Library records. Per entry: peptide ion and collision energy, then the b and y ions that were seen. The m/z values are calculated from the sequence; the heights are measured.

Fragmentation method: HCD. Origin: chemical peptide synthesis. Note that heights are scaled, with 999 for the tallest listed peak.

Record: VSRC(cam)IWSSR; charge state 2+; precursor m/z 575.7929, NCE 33
175.119 999 y1
187.108 159 b2
262.151 152 y2
308.665 33 b5^2+
343.209 384 b3
349.183 348 y3
401.705 83 b6^2+
445.221 34 b7^2+
482.743 201 y7^2+
503.239 126 b4
526.259 214 y8^2+
535.262 761 y4
616.324 326 b5
648.346 420 y5
802.403 466 b6
808.377 822 y6
889.435 257 b7
976.467 325 b8

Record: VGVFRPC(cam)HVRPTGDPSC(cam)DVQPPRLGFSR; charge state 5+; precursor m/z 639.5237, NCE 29
157.097 120 b2
175.119 98 y1
256.166 30 b3
416.743 29 y7^2+
465.269 381 y8^2+
477.242 27 b8^2+
477.910 56 y12^3+
526.937 164 b14^3+
529.299 224 y9^2+
539.272 162 y14^3+
559.288 26 b15^3+
578.833 375 y10^2+
588.298 54 b16^3+
604.827 31 b10^2+
636.346 669 y11^2+
679.984 45 b18^3+
716.362 634 y12^2+
732.388 37 b13^2+
747.711 36 y20^3+
759.878 260 y13^2+
789.902 999 b14^2+
793.398 38 y21^3+
808.404 208 y14^2+
838.428 54 b15^2+
881.944 115 b16^2+
1019.473 49 b18^2+

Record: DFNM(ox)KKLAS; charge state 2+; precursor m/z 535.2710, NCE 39
106.050 736 y1
177.087 976 y2
263.103 999 b2
290.171 53 y3
347.202 185 y6^2+
377.146 638 b3
390.689 51 b6^2+
404.223 560 y7^2+
418.266 706 y4
447.231 204 b7^2+
477.758 286 y8^2+
482.750 221 b8^2+
524.181 208 b4
546.361 694 y5
652.276 84 b5
693.396 229 y6
780.371 238 b6
807.439 204 y7
893.455 49 b7

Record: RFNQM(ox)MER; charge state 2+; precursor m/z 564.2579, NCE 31
175.119 999 y1
347.160 108 b5^2+
546.278 292 b4
693.314 130 b5
824.339 106 y6
824.354 106 b6
953.397 369 b7
971.407 123 y7

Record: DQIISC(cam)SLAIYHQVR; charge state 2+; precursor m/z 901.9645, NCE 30
175.119 128 y1
244.093 999 b2
274.187 46 y2
357.177 718 b3
402.246 111 y3
470.261 163 b4
539.305 229 y4
557.293 79 b5
623.822 34 y10^2+
667.338 143 y11^2+
702.368 397 y5
723.880 142 y12^2+
804.356 28 b7
815.452 267 y6
844.451 26 y14^2+
886.489 384 y7
988.477 26 b9
999.573 183 y8
1086.605 276 y9
1246.636 314 y10
1333.668 914 y11
1446.752 390 y12
1559.836 33 y13
1628.810 27 b14

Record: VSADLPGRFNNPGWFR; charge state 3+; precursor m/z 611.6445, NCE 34
175.119 90 y1
187.108 118 b2
258.145 9 b3
322.187 17 y2
331.674 19 y5^2+
373.172 59 b4
486.256 9 b5
508.267 14 y3
565.288 24 y4
597.302 8 y9^2+
625.812 38 y10^2+
662.341 113 y5
674.339 999 y11^2+
730.881 747 y12^2+
776.384 23 y6
788.394 234 y13^2+
823.913 430 y14^2+
867.429 632 y15^2+
890.427 21 y7
1037.495 42 y8
1057.542 5 b10
1171.585 7 b11
1325.660 4 b13

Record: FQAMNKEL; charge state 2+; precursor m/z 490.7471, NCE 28
132.102 146 y1
261.145 21 y2
276.134 832 b2
317.665 12 y5^2+
347.171 206 b3
353.184 3 y6^2+
360.679 7 b6^2+
389.239 144 y3
417.213 48 y7^2+
425.200 59 b7^2+
478.212 19 b4
503.282 146 y4
592.255 33 b5
634.323 192 y5
705.360 999 y6
720.350 27 b6
833.419 70 y7
849.392 85 b7